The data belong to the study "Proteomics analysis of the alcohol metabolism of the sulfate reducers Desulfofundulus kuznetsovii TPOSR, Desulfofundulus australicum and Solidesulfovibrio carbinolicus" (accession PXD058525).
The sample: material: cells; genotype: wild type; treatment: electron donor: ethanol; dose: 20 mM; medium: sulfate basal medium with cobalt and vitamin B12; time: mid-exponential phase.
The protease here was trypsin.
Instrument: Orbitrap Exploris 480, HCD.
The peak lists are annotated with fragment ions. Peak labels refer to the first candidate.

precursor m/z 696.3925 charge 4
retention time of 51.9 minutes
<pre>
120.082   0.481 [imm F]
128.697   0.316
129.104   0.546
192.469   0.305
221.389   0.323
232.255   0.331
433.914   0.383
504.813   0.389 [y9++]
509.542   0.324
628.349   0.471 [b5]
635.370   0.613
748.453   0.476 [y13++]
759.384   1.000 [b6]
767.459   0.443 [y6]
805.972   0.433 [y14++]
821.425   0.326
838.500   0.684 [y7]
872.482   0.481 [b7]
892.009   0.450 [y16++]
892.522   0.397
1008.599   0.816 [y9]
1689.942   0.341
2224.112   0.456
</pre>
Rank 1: TLRQEMIQATDQVFLGIAGFKLFR
Assignment confidence: 90%
Runners-up: n/a
Modifications: none
Calculated monoisotopic mass: 2781.5000 Da
Error: +14.7 ppm
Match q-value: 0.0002
From protein: Acetyl-coenzyme A carboxylase carboxyl transferase subunits beta/alpha (C3Y92_14705, A0A4P6HMF1)
Neutral mass: 2781.541 Da
Residues the ladder does not order: T1-E5, A9-T10, Q12-L15, G16-I17, G19-R24